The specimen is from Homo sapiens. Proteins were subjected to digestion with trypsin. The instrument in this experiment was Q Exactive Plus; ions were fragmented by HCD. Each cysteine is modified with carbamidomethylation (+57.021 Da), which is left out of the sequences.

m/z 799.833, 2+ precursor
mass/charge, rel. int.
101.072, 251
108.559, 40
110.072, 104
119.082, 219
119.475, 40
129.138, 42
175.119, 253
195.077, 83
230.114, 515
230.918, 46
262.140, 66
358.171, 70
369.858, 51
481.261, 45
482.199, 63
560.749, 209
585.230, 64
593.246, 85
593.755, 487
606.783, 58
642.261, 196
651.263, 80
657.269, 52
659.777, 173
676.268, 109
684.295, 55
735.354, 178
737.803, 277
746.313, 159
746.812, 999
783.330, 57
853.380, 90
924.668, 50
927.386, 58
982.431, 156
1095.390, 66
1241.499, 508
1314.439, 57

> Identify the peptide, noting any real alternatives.
* TQQPGCENVCYDK	99%

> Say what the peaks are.
101.072 = Imm-Q, 230.114 = b2, 262.140 = y2, 358.171 = b3, 585.230 = y4, 657.269 = PGCENV internal, 676.268 = y11-H2O(2+), 684.295 = y5, 927.386 = y7, 1241.499 = y10

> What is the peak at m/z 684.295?
m/z: 684.295 | Ion: y5 | Description: the last 5 residues (VCYDK), charge 1+